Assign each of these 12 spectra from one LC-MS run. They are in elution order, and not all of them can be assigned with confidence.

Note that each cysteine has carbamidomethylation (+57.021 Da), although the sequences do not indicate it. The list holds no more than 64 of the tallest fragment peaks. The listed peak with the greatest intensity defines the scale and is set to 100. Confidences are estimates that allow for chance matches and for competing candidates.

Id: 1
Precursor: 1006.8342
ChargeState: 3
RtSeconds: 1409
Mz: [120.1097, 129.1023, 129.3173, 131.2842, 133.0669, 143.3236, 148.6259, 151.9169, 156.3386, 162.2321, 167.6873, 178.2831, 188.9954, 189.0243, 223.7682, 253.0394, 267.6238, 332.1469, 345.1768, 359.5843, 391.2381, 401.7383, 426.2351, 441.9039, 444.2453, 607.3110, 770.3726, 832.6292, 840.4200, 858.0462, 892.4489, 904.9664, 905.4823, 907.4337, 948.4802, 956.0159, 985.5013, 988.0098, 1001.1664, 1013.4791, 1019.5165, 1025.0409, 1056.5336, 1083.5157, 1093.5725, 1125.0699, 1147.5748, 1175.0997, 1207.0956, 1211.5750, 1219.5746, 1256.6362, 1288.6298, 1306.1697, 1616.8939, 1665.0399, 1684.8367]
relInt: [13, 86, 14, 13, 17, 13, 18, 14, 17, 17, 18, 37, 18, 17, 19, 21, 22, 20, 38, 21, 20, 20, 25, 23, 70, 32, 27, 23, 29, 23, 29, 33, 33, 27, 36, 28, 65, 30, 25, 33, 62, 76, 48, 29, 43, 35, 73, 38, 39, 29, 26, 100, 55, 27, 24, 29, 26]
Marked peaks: b3 345.1768; int KVY 391.2381; b4-H2O 426.2351; b4 444.2453; b5 607.3110; b6 770.3726; b15 2+ 840.4200; b7 907.4337; y8-CH4SO 948.4802; y18-CH4SO 2+ 956.0159; prec-CH4SO 3+ 985.5013; y18 2+ 988.0098; prec-NH3 3+ 1001.1664; y9-CH4SO 1019.5165; y19 2+ 1056.5336; y9 1083.5157; y20 2+ 1125.0699; y10-CH4SO 1147.5748; y10 1211.5750
Putative peptide: TDKVYYHHTGHIGGIKQATFEEM(+15.99)IAR
Assignment confidence: highly likely, 90%

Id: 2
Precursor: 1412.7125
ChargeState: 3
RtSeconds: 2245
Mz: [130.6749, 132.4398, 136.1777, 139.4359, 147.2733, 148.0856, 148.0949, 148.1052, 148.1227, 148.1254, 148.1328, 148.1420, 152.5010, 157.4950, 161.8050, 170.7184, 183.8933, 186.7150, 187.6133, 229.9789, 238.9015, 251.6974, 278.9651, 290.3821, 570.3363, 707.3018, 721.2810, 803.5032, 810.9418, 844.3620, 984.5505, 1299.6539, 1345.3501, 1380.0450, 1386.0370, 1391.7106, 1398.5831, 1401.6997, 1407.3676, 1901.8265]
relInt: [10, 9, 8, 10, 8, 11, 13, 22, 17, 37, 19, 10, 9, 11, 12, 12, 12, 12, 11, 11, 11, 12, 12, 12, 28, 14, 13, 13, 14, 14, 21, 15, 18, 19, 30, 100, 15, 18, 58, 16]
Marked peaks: y5 570.3363; b7 707.3018; b8 844.3620; y9 984.5505; b26-H2O 2+ 1401.6997
Putative peptide: FGHHGGNHPVKDVEKNVVM(+15.99)ITAQNHGFAVDEATLPANLR
Assignment confidence: about even, 60%

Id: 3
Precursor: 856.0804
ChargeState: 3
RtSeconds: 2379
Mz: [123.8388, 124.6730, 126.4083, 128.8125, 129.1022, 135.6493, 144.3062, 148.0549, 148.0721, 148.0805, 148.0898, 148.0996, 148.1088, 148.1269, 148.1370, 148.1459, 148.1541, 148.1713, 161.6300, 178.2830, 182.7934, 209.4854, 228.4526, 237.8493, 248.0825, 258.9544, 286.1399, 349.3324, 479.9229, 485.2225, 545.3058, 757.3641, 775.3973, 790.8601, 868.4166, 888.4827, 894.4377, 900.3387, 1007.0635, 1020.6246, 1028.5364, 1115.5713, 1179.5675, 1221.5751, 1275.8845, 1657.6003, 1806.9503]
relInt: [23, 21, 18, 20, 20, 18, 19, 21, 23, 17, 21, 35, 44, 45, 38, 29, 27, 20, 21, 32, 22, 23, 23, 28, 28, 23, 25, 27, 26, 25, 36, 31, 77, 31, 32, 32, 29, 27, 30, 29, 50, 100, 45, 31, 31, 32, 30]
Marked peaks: y4 545.3058; b15-H2O 2+ 757.3641; y6 775.3973; y7 888.4827; y9-CH4SO 1028.5364; y10-CH4SO 1115.5713; y10 1179.5675
Putative peptide: M(+15.99)YGHLKGEVADAVSGM(+15.99)LTELQER
Assignment confidence: about even, 60%

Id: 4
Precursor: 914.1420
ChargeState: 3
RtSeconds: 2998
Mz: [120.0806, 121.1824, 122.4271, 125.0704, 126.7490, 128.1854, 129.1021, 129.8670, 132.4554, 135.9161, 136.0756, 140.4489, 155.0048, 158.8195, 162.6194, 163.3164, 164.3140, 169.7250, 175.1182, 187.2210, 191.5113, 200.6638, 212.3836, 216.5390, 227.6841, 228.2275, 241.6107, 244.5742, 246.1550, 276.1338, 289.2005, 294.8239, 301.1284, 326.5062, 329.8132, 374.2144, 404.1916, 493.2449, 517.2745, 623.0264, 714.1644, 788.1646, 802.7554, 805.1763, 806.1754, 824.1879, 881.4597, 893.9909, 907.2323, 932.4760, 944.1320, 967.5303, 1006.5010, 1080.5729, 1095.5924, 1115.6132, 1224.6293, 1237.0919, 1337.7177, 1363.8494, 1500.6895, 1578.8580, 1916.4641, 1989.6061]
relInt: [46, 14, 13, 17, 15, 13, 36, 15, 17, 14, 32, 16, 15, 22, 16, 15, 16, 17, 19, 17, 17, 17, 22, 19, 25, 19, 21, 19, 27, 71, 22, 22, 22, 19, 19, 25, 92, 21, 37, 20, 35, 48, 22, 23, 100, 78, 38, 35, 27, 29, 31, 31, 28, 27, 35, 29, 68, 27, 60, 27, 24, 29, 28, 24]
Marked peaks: imm F 120.0806; y1 175.1182; y2 246.1550; b2 276.1338; b3 404.1916; b4 517.2745; y9 967.5303; y18 2+ 1006.5010; y10 1095.5924; y11 1224.6293; y12 1337.7177; y14 1578.8580
Putative peptide: FQQIIVM(+15.99)DNGQIIEQGTHAELLAR
Assignment confidence: highly likely, 90%

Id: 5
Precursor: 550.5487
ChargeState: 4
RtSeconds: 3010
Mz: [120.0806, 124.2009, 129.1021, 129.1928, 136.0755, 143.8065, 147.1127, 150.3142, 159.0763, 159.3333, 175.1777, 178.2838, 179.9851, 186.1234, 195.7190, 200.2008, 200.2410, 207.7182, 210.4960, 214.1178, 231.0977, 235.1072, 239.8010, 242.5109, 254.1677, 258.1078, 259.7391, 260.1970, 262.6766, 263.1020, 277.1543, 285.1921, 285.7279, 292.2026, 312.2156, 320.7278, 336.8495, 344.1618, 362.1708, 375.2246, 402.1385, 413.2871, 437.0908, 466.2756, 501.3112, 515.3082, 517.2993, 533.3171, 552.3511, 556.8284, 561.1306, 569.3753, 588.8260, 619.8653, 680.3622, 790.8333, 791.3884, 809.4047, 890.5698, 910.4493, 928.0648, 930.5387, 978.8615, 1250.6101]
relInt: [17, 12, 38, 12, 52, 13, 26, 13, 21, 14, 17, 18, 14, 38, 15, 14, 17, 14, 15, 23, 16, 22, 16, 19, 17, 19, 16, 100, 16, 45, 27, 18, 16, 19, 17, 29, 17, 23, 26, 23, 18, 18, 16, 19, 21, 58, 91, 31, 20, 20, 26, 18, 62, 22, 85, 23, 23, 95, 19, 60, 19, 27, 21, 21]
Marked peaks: imm F 120.0806; b2 2+ 129.1021; imm Y 136.0755; y1 147.1127; int VN-CO 186.1234; int VN 214.1178; int TE 231.0977; int YA 235.1072; int AAD 258.1078; y2 260.1970; int DF 263.1020; b5 2+ 285.1921; int VDF 362.1708; y3 375.2246; b9 2+ 515.3082; y5 517.2993; b5-NH3 552.3511; b5 569.3753; b10 2+ 588.8260; y6 680.3622; y7-H2O 791.3884; y7 809.4047; y8 910.4493; b8 930.5387
Putative peptide: KKVVNVDFVM(+15.99)LTEYAADIK
Assignment confidence: almost certain, 99%

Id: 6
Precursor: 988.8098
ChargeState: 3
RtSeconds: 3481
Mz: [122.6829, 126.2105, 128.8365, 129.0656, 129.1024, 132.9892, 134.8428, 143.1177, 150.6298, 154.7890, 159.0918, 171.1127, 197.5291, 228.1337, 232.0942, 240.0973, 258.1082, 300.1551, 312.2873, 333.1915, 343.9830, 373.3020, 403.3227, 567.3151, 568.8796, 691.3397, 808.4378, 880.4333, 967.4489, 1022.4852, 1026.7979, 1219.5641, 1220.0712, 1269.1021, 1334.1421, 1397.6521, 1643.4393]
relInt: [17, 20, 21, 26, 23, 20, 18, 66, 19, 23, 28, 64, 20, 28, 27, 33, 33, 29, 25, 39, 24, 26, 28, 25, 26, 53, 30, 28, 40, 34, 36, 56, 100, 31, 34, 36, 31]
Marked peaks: y1-H2O 129.1024; a2 143.1177; imm W 159.0918; b2 171.1127; b3 300.1551; y2 333.1915; y6 691.3397; y8 967.4489; y20 2+ 1219.5641; y20 2+ iso1 1220.0712; y21 2+ 1269.1021; y23 2+ 1397.6521
Putative peptide: AVEQVSTEMFRKEYAEVFEGTAEWK
Assignment confidence: highly likely, 90%

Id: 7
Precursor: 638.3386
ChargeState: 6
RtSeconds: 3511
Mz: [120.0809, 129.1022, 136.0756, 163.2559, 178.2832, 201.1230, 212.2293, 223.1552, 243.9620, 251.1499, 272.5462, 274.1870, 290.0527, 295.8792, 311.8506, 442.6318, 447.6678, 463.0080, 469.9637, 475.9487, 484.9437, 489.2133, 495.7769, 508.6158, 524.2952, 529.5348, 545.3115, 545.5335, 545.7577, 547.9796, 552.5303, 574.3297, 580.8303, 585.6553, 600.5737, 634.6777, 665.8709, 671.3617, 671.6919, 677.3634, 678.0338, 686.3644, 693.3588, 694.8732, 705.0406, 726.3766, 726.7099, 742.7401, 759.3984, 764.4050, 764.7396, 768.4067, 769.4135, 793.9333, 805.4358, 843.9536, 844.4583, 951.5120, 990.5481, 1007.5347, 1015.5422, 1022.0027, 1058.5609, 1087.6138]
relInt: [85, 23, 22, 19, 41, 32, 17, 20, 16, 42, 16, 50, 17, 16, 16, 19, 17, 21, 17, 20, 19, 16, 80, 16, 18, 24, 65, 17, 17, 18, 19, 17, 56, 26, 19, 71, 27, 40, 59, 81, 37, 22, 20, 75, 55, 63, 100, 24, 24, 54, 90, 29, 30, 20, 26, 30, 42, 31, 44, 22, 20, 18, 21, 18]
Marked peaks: imm F 120.0809; a2 223.1552; b2 251.1499; y2 274.1870; b10 2+ 495.7769; b11 2+ 545.3115; b12 2+ 580.8303; y15 3+ 585.6553; y16 3+ 634.6777; y17 3+ 677.3634; b14-NH3 2+ 686.3644; b14 2+ 694.8732; y18 3+ 726.3766; y18 3+ iso1 726.7099; b15-H2O 2+ 759.3984; b15 2+ 768.4067; y14-NH3 2+ 805.4358; y16 2+ 951.5120; b10 990.5481; y17 2+ 1015.5422
Putative peptide: LHALRVDGGAVANNFLM(+15.99)QFQSDILGTRVERPEVR
Assignment confidence: highly likely, 90%

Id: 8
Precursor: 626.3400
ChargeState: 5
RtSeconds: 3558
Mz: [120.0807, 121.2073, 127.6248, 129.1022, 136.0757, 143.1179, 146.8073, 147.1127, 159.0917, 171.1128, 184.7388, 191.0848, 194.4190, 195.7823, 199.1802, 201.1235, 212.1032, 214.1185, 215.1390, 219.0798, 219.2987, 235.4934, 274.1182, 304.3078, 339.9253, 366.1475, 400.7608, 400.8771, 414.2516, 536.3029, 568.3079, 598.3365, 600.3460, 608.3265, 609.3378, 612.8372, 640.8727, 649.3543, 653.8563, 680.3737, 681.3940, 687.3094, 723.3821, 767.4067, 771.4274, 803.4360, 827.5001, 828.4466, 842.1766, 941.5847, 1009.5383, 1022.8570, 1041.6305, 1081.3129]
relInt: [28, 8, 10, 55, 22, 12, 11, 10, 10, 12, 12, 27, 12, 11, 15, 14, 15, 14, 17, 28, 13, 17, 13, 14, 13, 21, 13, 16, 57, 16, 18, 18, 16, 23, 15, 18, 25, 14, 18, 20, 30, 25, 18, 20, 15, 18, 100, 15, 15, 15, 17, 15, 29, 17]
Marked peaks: imm F 120.0807; y1-H2O 129.1022; y1 147.1127; a2 191.0848; b2 219.0798; b3 366.1475; y7 2+ 414.2516; int PNDKL 568.3079; int PNDKLL 681.3940; b7-CH4SO 687.3094; y7 827.5001; y9 1041.6305
Putative peptide: M(+15.99)AFAEQGITELSKHVDSLITIPNDKLLK
Assignment confidence: about even, 60%

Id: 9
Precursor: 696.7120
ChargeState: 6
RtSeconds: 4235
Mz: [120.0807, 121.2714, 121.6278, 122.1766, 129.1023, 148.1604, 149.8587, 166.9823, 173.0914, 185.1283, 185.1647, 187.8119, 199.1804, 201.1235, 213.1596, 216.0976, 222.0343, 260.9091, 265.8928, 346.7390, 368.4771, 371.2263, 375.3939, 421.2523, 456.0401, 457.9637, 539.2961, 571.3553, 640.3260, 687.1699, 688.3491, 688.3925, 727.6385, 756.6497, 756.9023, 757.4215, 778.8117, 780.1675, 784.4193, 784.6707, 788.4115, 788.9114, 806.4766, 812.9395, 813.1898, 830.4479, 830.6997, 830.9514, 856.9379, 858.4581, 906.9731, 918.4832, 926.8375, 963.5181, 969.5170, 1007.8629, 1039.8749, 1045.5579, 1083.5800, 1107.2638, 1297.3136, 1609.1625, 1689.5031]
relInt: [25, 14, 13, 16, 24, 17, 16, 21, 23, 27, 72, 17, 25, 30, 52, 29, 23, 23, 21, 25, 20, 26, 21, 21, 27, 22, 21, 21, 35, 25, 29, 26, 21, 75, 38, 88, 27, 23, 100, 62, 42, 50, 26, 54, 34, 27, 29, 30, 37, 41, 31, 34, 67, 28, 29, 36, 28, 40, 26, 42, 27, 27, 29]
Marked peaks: imm F 120.0807; a2 185.1647; b2 213.1596; b4 371.2263; b6 571.3553; y7 757.4215; y13 2+ 788.4115; y13 2+ iso1 788.9114; y14 2+ 856.9379; y26 3+ 969.5170; y27 3+ 1007.8629; y28 3+ 1045.5579
Putative peptide: IVTGVTASQALLDEAVRLGADAVIVHHGYFWKGESPVIR
Assignment confidence: about even, 60%

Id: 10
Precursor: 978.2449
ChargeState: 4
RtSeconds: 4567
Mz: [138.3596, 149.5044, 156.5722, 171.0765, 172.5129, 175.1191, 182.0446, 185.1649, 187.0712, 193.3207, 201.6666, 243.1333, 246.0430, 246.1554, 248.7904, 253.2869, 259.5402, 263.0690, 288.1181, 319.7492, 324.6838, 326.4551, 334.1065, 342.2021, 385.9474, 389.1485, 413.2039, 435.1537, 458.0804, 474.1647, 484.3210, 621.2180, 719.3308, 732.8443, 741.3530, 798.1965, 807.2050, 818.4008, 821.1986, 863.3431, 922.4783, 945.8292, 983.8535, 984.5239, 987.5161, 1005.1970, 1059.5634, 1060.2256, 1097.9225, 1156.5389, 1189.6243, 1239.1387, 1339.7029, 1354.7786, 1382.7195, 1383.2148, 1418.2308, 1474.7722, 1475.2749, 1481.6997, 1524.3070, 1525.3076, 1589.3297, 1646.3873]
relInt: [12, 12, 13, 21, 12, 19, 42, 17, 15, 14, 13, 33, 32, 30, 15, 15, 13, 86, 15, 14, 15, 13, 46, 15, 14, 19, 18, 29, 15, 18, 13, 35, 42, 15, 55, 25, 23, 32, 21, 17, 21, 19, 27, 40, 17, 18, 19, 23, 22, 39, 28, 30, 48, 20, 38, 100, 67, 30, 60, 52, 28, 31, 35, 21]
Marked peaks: y1 175.1191; int GE 187.0712; int EI 243.1333; y2 246.1554; b2 263.0690; int TGE 288.1181; b3 334.1065; int IEV 342.2021; int PLDS 413.2039; b4 435.1537; b5-H2O 474.1647; b6 621.2180; y6 719.3308; y13-NH3 2+ 732.8443; y13 2+ 741.3530; y7 818.4008; b8 863.3431; y26 3+ 945.8292; y29 3+ 1059.5634; y10 1156.5389; y22 2+ 1239.1387; y25 2+ 1382.7195; y25 2+ iso1 1383.2148; y26 2+ 1418.2308; y27 2+ 1474.7722; y27 2+ iso1 1475.2749; y13 1481.6997; y28 2+ 1524.3070
Putative peptide: DM(+15.99)ATGEIEVLASSLTIINRADVLPLDSNHVNTEEAR
Assignment confidence: highly likely, 90%

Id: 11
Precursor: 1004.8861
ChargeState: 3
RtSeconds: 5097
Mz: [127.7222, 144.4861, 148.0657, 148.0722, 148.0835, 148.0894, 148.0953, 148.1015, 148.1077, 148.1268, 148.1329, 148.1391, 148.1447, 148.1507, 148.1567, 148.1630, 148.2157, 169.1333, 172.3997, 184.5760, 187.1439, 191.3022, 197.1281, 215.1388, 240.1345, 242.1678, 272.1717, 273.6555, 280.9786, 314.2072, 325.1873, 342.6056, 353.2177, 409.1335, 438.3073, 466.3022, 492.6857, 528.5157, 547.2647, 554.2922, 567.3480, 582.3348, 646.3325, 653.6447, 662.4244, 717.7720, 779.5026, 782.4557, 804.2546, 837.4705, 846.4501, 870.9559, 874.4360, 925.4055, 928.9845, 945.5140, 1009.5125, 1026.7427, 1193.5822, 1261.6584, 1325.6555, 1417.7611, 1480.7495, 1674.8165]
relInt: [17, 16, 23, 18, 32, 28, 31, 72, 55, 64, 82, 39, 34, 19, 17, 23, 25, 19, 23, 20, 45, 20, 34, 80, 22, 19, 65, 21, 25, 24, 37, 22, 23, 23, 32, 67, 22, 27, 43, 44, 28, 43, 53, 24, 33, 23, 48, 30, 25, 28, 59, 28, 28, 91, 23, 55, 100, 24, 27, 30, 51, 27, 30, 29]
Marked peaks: a2 187.1439; b2-H2O 197.1281; b2 215.1388; y2 272.1717; b3 314.2072; int PVQ 325.1873; int GVPV 353.2177; int PVLGV 466.3022; y4 547.2647; int PVQSAA 554.2922; y5-CH4SO 582.3348; y5 646.3325; b7-H2O 662.4244; b8 779.5026; y7-CH4SO 782.4557; y7 846.4501; y8-CH4SO 945.5140; y8 1009.5125; y13 1480.7495
Putative peptide: TLVPVLGVPVQSAALSGVDSLYSIVQM(+15.99)PR
Assignment confidence: highly likely, 90%

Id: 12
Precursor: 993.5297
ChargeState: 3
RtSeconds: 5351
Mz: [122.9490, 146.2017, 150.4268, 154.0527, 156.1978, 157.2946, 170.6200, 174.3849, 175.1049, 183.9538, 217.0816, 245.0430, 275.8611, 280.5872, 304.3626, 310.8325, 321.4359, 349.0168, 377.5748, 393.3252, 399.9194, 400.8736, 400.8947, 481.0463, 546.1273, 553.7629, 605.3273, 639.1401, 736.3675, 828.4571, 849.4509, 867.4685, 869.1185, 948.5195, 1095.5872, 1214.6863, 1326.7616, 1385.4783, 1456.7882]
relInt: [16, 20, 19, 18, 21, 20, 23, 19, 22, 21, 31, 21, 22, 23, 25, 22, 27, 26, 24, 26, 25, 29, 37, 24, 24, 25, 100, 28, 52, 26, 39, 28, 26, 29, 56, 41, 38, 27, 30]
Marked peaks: y7 605.3273; y8 736.3675; y9 849.4509; y10 948.5195; y11 1095.5872; b14 1326.7616
Putative peptide: TGLSLGVKDASLAIEEGEIFVIMGLSGSGK
Assignment confidence: about even, 60%

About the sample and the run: Organism: Escherichia coli. The sample: material: Fanconi anaemia monoubiquitin ligase complex; extract: SCX fractionation; fraction: SCX 25 to 28. Proteolytic enzyme: trypsin. Spectrometer: Q Exactive.